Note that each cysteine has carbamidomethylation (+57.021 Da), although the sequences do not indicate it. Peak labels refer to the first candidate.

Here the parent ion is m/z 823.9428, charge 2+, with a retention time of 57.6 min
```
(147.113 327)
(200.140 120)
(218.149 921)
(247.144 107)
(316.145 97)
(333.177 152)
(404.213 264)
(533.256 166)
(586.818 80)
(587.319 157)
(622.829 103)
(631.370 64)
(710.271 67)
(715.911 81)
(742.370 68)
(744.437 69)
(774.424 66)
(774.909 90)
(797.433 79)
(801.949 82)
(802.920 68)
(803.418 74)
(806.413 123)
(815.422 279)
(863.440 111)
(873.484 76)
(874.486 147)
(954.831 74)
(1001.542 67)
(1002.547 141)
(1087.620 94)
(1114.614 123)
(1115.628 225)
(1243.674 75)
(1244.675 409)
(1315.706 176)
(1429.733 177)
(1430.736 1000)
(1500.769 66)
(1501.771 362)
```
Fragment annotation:
- 218.15: y2
- 147.11: y1
- 815.42: precursor-NH3++
- 404.21: y4
- 1429.73: b12
- 533.26: y5
- 333.18: y3
- 200.14: y2-H2O
- 247.14: b2
- 586.82: y10++
- 873.48: b7
- 1243.67: b10
- 744.44: b6
- 742.37: b13-NH3++
- 1001.54: b8
- 1500.77: b13
Top hit: VFLDRLEQIEADAK
Probability: 0.99
Modifications: none
Chemical formula: C73H119N19O24
Calculated mass: 1645.8675 Da
Matched intensity: 43%
Backbone bonds with an ion: 10 of 13
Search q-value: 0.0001
From protein: protein-serine/threonine phosphatase (TGME49_232340, S8F5Y7)

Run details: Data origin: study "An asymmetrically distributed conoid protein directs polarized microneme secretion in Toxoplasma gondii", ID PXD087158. The sample was sourced from Toxoplasma gondii ME49. Conditions of this sample: extract: streptavidin enrichment of biotinylated proteins, in-gel tryptic digest. The sample was digested using trypsin.